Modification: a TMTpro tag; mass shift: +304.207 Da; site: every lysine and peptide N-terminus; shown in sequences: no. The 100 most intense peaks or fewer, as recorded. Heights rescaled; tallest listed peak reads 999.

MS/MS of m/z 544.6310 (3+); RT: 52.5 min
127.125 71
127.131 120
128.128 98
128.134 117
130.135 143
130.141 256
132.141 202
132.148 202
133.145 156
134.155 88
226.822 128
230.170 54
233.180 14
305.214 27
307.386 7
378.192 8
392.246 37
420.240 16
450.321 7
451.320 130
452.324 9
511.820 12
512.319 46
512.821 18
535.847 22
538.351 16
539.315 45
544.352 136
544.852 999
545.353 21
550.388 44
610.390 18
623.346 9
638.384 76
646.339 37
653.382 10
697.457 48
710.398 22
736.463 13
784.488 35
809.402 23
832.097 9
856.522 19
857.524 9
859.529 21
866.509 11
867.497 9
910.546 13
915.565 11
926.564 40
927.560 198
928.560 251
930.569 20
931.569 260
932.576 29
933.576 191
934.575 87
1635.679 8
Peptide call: DPEYLGDSK
Est. probability: 90%
Molecular formula: C60[13C]14H116N12[15N]4O24
Monoisotopic mass: 1630.8699 Da
Matched intensity: 38%
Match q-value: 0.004
Protein: Lipoprotein (Bd0415, Q6MQP5)
Protein positions: 271-279
Taxon: Bdellovibrio bacteriovorus
Order taken from the database: P2-E3
Ion assignments: reporter ion (127.125); reporter ion (127.131); reporter ion (128.128); reporter ion (128.134); reporter ion (130.135); reporter ion (130.141); reporter ion (132.141); reporter ion (132.148); reporter ion (133.145); reporter ion (134.155); intact tag (305.214); a1+ (392.246); b1+ (420.240); y1+ (451.320); y1+ M+1 (452.324); y2+ (538.351); b3+ (646.339); y3+ (653.382); y4+ (710.398); b4+ (809.402)

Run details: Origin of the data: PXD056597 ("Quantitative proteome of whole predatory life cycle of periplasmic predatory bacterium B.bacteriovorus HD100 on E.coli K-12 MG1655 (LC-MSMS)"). The sample analysed here came from Bdellovibrio bacteriovorus HD100. Conditions of this sample: strain: HD100 and K-12 MG1655; material: cell pellet; genotype: wild type; medium: Ca/HEPES buffer. Digested with trypsin. Analysis was carried out on Orbitrap Fusion Lumos.